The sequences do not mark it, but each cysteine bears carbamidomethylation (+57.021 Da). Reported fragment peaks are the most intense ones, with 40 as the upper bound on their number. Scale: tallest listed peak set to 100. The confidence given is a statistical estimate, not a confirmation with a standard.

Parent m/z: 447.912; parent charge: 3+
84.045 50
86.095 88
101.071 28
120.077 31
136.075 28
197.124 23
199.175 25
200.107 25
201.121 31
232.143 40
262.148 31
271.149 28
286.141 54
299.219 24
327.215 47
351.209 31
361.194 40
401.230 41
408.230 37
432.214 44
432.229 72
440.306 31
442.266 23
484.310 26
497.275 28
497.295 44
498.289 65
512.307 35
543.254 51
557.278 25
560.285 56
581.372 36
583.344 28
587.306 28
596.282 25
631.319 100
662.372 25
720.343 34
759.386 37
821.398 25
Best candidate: LLDGLAQAQAEGR
Confidence: 0.99
Lower-ranked matches: -
Modifications: none
Molecular formula: C56H96N18O20
Calculated mass: 1340.7048 Da
Matched intensity: 40%
Bond coverage: 6 of 12
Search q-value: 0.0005
Source protein: 1-phosphatidylinositol 4,5-bisphosphate phosphodiesterase beta-3 (PLCB3, Q01970)
Protein positions: 992-1004
Measured neutral mass: 1340.714 Da
Order not shown by the fragments: L1-L5, A10-E11, G12-R13
Annotation: 232.143 is y2 +GR, 432.214 is y4 +AE, 560.285 is y5 +Q, 631.319 is y6 +A, 759.386 is y7 +Q, 512.307 is b5, 583.344 is b6 +A, 543.254 is y5-NH3, 286.141 is LDG internal, 84.045 is Imm-E-H2O, 86.095 is Imm-L/I, 101.071 is Imm-Q

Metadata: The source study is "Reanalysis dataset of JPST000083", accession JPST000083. Taxon: Homo sapiens. Cleavage enzyme: trypsin. The instrument used was TripleTOF 5600.